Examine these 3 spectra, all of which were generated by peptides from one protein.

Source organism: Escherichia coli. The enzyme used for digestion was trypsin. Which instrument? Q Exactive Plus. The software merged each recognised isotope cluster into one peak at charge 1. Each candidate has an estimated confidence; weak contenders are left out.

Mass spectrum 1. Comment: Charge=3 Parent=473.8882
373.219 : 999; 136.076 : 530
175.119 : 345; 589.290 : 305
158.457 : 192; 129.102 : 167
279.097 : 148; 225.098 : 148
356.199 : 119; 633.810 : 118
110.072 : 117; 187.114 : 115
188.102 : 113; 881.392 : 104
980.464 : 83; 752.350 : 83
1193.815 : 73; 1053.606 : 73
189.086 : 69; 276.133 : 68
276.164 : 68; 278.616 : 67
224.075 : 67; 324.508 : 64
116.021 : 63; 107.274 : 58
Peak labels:
ion	m/z
y1 +R	175.119
y2 +T	276.164
y3 +P	373.219
y3 2+	187.114
y5 +DT	589.290
y6 +Y	752.350
y7 +E	881.392
y8 +V	980.464
y3-NH3	356.199
a2	188.102
int TS	189.086
int SH	225.098
int YD	279.097
imm. H	110.072
imm. Y	136.076
Top candidate: NTSHVEYDTPTR [high]

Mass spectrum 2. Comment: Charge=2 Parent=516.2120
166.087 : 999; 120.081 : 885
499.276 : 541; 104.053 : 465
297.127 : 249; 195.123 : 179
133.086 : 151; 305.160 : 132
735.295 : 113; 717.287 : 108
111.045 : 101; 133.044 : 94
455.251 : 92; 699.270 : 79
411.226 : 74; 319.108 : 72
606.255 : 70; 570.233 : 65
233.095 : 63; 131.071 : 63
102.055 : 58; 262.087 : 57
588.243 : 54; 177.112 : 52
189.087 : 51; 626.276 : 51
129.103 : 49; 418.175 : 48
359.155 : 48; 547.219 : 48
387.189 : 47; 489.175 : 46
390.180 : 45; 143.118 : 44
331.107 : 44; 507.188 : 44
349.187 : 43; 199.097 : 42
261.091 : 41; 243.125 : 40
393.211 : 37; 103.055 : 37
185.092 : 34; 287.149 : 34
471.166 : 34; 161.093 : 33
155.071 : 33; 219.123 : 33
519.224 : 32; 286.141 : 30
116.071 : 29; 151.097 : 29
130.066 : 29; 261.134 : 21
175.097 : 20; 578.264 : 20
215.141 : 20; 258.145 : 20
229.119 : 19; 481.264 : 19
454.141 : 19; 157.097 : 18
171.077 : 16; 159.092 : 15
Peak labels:
ion	m/z
y1 +F	166.087
y2 +M	297.127
b2 +ST	189.087
b5 +C[Carbamidomethyl]TG	507.188
b6 +V	606.255
b7 +E	735.295
b2-H2O	171.077
b3-H2O	331.107
b5-H2O	489.175
b6-H2O	588.243
b7-H2O	717.287
a2	161.093
a6	578.264
int GV-CO	129.103
int GV	157.097
int VE	229.119
int EM-CO	233.095
int TGV	258.145
int EM	261.091
int TC[Carbamidomethyl]	262.087
int GVE	286.141
int C[Carbamidomethyl]TG	319.108
int TGVE	387.189
int C[Carbamidomethyl]TGV	418.175
imm. E	102.055
imm. M	104.053
imm. F	120.081
imm. C(cam)	133.044
Top candidate: STC[Carbamidomethyl]TGVEMF [high]

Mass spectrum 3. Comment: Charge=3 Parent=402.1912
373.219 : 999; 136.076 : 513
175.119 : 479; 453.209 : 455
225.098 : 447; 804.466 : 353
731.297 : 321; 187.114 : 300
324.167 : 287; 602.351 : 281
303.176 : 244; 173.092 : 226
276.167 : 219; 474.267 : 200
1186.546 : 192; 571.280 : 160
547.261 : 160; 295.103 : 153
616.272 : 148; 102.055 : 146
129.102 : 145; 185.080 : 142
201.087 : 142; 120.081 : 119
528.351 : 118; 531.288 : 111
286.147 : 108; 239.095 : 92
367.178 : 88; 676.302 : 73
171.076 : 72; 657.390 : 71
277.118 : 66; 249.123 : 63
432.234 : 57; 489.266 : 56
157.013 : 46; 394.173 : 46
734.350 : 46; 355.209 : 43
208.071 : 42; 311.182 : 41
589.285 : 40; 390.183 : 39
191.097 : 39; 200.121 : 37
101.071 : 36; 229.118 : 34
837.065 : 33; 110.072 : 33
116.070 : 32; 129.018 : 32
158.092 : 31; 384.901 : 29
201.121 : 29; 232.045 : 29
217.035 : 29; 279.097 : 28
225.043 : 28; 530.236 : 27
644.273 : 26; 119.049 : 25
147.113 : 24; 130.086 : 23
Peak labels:
ion	m/z
y1 +R	175.119
y2 +T	276.167
y3 +P	373.219
y3 2+	187.114
y4 +T	474.267
b2 +SH	225.098
b3 +V	324.167
b4 +E	453.209
b5 +Y	616.272
b6 +D	731.297
y1-NH3	158.092
y3-H2O	355.209
y5-H2O	571.280
y5-H2O 2+	286.147
y6-H2O	734.350
int VE	229.118
int YD	279.097
imm. E	102.055
imm. H	110.072
imm. Y	136.076
Top candidate: SHVEYDTPTR [high]

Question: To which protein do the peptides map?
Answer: Elongation factor Tu (tufA, P0A6N3).

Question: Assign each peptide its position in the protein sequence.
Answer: NTSHVEYDTPTR (64-75), SHVEYDTPTR (66-75), STCTGVEMF (254-262).

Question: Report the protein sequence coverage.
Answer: Coverage by residue: 21 of 394 (5%).